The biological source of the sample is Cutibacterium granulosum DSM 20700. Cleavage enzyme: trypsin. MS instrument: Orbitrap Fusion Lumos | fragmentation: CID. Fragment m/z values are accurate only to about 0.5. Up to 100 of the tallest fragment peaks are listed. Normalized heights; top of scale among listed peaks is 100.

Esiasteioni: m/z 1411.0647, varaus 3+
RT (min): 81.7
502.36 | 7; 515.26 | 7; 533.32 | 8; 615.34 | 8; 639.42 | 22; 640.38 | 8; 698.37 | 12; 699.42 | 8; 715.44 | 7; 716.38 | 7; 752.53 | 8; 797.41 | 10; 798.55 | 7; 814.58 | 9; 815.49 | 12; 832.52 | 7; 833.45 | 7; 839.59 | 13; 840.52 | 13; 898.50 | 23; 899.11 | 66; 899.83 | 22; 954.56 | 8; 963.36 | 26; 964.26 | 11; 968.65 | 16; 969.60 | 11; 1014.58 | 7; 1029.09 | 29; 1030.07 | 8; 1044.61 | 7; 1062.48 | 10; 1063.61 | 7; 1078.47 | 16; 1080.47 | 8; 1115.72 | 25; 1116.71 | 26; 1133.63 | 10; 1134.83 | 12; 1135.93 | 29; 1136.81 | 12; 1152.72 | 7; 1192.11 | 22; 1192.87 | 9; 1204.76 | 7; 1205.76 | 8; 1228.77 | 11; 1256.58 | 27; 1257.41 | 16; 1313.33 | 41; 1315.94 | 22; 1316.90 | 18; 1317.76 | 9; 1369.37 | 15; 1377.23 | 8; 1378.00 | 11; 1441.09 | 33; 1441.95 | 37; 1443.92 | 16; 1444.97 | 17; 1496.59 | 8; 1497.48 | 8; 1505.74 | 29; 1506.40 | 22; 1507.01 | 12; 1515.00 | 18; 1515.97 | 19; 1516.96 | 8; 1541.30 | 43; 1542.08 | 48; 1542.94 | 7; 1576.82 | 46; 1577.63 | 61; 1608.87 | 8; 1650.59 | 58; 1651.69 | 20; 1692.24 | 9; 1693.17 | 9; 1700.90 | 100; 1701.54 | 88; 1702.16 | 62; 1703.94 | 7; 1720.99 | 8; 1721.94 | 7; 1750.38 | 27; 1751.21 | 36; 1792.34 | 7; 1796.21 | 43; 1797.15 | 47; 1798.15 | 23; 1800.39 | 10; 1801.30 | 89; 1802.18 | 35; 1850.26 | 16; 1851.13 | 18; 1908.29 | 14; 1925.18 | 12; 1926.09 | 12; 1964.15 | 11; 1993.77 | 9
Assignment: VFGNDVTVTFAAEAGQLELNVMEPALAQSLFESIHLLTR
Match probability: 99%
Molecular formula: C190H300N48O59S; Calculated monoisotopic mass: 4230.1671 Da; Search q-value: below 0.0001; From protein: Aspartate ammonia-lyase (aspA, U1EXG3); Position in protein: 254-292; Organism: Cutibacterium granulosum; Precursor neutral mass: 4230.172 Da; Stretches of unproven order: V1-D5, T9-F10, A14-G15, Q16-L17, L19-N20, V21-M22, P24-L26, L36-R39
Identified fragments:
m/z 502.36: y4
m/z 515.26: b5-H2O
m/z 533.32: b5
m/z 639.42: y5
m/z 640.38: y5+i
m/z 715.44: b7-H2O
m/z 716.38: b7-NH3
m/z 752.53: y6
m/z 814.58: y14^2 or b8-H2O
m/z 815.49: b8-NH3
m/z 832.52: b8
m/z 839.59: y7
m/z 898.50: y16^2
m/z 968.65: y8
m/z 969.60: y8+i
m/z 1062.48: b10-H2O
m/z 1063.61: b10-H2O+i
m/z 1078.47: y19^2
m/z 1080.47: b10
m/z 1115.72: y9
m/z 1133.63: b11-H2O
m/z 1192.11: y21^2
m/z 1204.76: b12-H2O
m/z 1205.76: b12-NH3
m/z 1228.77: y10
m/z 1256.58: y22^2
m/z 1315.94: y11
m/z 1316.90: y11+i
m/z 1377.23: y24^2
m/z 1441.09: y26^2
m/z 1443.92: y12
m/z 1444.97: y12+i
m/z 1505.74: y27^2
m/z 1515.00: y13
m/z 1515.97: y13+i
m/z 1541.30: y28^2
m/z 1576.82: y29^2
m/z 1703.94: b17-NH3
m/z 1720.99: b17
m/z 1721.94: b17+i
m/z 1750.38: y32^2
m/z 1796.21: y16
m/z 1800.39: y33^2
m/z 1850.26: y34^2
m/z 1925.18: y17
m/z 1926.09: y17+i